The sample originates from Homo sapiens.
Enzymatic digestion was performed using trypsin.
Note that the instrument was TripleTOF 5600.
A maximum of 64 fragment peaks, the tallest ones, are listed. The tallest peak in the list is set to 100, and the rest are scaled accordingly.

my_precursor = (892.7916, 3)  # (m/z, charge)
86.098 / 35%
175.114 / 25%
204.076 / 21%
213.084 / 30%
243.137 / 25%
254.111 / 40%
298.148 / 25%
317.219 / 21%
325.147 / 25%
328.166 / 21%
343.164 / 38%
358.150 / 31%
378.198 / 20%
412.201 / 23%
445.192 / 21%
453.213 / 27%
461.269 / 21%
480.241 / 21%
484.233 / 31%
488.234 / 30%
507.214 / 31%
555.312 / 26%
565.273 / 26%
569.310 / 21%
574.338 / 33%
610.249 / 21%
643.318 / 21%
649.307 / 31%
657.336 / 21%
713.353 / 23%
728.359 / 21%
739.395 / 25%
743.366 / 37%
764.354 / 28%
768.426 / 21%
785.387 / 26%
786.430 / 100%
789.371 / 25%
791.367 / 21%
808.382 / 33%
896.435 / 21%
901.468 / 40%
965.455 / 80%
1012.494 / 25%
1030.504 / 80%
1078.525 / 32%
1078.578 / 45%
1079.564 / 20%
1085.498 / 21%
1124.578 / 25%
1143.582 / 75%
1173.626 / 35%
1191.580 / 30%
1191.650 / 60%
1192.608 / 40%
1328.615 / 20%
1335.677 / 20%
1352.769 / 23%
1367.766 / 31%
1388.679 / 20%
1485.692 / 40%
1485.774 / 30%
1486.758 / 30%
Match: KYDLESASAILPSSAIEDPDLGSLGK
Confidence in the match: strong
Elemental formula: C117H190N28O43; Explained intensity: 36%; Backbone bonds with an ion: 11 of 25; Protein match: Rab11 family-interacting protein 5 (RAB11FIP5, Q9BXF6); Residues: 202-227; Protein's organism: Homo sapiens; Measured neutral mass: 2675.353 Da; Stretches of unproven order: K1-E5, S6-A9, S13-A15, P19-L21, G22-S23, L24-K26
Fragment assignments: Imm-L/I 86.098; y3 317.219; DLES internal 445.192; y5 461.269; b5 649.307; y15++ 743.366; y8-H2O 768.426; y8 786.430; b7-H2O 789.371; y9 901.468; b9 965.455; y10-H2O 1012.494; y10 1030.504; b10 1078.525; y11 1143.582; b11-H2O 1173.626; y14 1388.679